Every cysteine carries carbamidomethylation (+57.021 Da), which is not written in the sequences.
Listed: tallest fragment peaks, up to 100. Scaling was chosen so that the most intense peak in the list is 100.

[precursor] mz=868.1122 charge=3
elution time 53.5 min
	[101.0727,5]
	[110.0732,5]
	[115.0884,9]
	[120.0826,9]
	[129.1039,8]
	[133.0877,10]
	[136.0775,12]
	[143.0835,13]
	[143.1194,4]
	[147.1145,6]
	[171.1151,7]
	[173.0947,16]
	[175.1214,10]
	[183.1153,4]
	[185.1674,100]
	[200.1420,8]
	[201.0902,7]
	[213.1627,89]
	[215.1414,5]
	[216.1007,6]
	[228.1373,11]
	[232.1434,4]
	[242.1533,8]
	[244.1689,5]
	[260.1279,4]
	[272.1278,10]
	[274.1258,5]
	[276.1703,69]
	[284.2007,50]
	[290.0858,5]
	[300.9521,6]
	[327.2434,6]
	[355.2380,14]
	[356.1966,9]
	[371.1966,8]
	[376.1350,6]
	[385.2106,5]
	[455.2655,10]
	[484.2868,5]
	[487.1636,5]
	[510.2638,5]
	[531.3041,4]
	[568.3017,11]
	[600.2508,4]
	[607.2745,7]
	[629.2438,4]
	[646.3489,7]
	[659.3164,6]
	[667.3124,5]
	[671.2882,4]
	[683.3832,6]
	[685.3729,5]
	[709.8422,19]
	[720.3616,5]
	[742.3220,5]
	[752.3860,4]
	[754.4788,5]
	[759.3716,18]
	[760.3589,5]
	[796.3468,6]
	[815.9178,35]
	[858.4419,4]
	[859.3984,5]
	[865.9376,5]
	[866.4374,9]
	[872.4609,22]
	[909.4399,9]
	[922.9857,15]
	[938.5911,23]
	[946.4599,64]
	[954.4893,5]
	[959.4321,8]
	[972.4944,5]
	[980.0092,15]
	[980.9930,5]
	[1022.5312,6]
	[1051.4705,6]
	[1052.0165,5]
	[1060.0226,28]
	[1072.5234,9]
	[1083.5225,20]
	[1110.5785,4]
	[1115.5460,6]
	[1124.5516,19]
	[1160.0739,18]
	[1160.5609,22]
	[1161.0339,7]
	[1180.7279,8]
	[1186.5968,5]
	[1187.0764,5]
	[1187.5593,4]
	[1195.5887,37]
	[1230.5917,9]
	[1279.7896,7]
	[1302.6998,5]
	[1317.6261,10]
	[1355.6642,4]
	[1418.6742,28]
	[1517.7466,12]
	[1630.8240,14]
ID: IVAAECNTILVTSFHPELSEDTR, probability 0.99
Monoisotopic mass: 2601.2745 Da
Error: +15.5 ppm
Matched intensity: 71%
Cleavages seen: 18 of 22
Order taken from the database: I1-V2, P16-E17, S19-D21
Peak identities:
185.1674	a2
213.1627	b2
276.1703	y2
946.4599	y8
284.2007	b3
1195.5887	y21++
815.9178	y14++
1060.0226	y18++
1418.6742	y12
872.4609	y15++
1083.5225	y9
1124.5516	y19++
709.8422	y12++
759.3716	y13++
1160.0739	y20++
173.0947	int AE-CO
980.0092	y17++
922.9857	y16++
1630.8240	y14
355.2380	b4
143.0835	int AA
1517.7466	y13
272.1278	int AAE
175.1214	y1
1317.6261	y11
1230.5917	y10
120.0826	immonium F
115.0884	int AA-CO
371.1966	int VAAE
242.1533	int VAA
171.1151	int VA
201.0902	int AE
607.2745	y5
376.1350	int CNT
327.2434	a4
1115.5460	y19-H2O++
659.3164	y11++
216.1007	int NT
1187.0764	y21-NH3++
215.1414	int TI
110.0732	immonium H
720.3616	y6
290.0858	int EC
972.4944	b9
484.2868	b5
954.4893	b9-H2O
143.1194	int VA-CO

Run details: Conditions of this sample: material: bacterial cells; medium: meat simulation medium; time: exponential growth phase. Proteolytic enzyme: trypsin. Setup: Q Exactive HF-X, HCD.